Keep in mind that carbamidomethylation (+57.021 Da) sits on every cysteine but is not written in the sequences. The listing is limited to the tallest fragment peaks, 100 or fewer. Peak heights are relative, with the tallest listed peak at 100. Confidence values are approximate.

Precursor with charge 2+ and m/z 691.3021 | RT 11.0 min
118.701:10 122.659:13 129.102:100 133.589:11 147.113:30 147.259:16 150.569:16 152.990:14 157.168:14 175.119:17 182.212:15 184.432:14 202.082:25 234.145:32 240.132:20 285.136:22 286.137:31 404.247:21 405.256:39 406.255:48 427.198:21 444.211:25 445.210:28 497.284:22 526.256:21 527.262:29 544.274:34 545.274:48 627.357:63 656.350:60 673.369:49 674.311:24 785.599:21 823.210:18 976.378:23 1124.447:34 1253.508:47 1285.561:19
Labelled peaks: 147.11: y1 +K, 234.15: y2 +S, 1124.45: y10, 1253.51: y11 +E, 976.38: b8, 129.10: y1-18, 240.13: b2-18
Likeliest peptide: KEESDEEETASK
Confidence: strong, 90%
PTMs: none
Monoisotopic mass: 1380.5892 Da
Precursor error: +0.3 ppm
Explained intensity: 26%
Backbone bonds with an ion: 5 of 11
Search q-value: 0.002
Protein: Uncharacterized protein KIAA1671 (KIAA1671, Q9BY89)
Location: 1698-1709
Residues whose order the peaks leave open: E3-E8, T9-A10

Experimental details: Species: Homo sapiens. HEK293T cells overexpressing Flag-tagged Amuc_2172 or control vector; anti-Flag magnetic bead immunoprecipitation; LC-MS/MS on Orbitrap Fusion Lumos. Experimental condition: strain: HEK293T; material: cells; genotype: overexpression of Flag-tagged Amuc_2172; treatment: bait: Flag-Amuc_2172; extract: anti-Flag immunoprecipitation. The enzyme used for digestion was trypsin. Measured on Orbitrap Fusion Lumos (HCD).